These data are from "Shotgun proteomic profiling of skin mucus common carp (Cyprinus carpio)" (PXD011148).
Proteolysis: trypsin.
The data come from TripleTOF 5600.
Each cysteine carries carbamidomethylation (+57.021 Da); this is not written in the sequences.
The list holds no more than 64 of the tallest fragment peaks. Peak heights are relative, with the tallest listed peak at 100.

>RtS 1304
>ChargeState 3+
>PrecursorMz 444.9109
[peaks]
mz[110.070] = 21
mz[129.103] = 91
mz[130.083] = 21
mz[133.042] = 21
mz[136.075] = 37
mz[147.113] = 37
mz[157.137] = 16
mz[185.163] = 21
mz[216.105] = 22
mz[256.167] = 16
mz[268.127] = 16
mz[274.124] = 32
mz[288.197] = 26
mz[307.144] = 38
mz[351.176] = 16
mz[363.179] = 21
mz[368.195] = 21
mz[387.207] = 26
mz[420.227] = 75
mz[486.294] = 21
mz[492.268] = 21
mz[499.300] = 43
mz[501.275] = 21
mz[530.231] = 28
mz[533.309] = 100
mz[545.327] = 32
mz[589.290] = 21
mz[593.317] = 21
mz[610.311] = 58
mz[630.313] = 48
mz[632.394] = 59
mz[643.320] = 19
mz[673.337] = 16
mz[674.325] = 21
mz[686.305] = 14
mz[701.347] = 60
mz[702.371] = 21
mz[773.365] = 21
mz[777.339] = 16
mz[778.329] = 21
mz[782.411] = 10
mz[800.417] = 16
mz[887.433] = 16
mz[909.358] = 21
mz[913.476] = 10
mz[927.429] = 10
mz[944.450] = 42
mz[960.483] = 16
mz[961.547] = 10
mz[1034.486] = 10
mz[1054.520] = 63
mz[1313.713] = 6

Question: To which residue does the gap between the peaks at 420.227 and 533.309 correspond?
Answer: Spacing 113.082 -> leucine or isoleucine (L/I), residue mass 113.084.

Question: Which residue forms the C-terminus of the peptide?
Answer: K, that is, lysine.

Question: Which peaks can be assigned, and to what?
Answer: {"y1 +K": 147.113, "y2 +C": 307.144, "y3 +L": 420.227, "y4 +I": 533.309, "b5": 501.275, "b6 +E": 630.313, "b7 +A": 701.347, "b7++": 351.176, "b8 +V": 800.417, "y1-H2O": 129.103, "b8-H2O": 782.411, "ILC internal": 387.207, "immonium C(cam)": 133.042}

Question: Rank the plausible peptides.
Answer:
* VKASDEAVILCK, probability 99%

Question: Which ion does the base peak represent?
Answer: You are looking at y4 at m/z 533.309, which corresponds to the last 4 residues (ILCK), charge 1+.

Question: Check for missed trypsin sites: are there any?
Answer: The count is 1, after K2.